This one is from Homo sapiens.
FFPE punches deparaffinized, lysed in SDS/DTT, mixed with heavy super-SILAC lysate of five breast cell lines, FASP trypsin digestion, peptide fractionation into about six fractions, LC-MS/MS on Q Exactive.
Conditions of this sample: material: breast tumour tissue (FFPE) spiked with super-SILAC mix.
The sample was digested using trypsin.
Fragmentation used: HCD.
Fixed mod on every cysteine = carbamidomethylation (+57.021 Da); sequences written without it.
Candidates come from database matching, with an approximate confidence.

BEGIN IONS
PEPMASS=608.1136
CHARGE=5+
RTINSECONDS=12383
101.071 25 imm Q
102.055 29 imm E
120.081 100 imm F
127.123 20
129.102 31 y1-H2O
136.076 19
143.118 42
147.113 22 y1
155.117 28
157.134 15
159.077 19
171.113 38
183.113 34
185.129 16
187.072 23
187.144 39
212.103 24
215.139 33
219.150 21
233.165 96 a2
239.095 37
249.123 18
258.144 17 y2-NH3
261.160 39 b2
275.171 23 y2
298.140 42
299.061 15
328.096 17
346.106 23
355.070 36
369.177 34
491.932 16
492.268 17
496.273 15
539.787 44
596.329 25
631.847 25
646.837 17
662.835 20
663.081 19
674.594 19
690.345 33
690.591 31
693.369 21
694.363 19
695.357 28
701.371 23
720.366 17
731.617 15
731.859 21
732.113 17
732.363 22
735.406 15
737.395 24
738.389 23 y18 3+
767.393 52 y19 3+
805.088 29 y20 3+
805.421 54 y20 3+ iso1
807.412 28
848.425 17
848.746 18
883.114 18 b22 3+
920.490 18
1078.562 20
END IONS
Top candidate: LFESM(+15.99)LSECRDAIQVVREELKPDQK - highly likely, 90%
Mods: oxidation on M5
Elemental formula: C129H214N36O44S2
Precursor mass error: +8.6 ppm
Bonds covered: 7 of 24
Protein match: Signal recognition particle subunit SRP68 (SRP68, Q9UHB9)
Taxon: Homo sapiens
Order taken from the database: L1-F2, E3-M5, E8-P22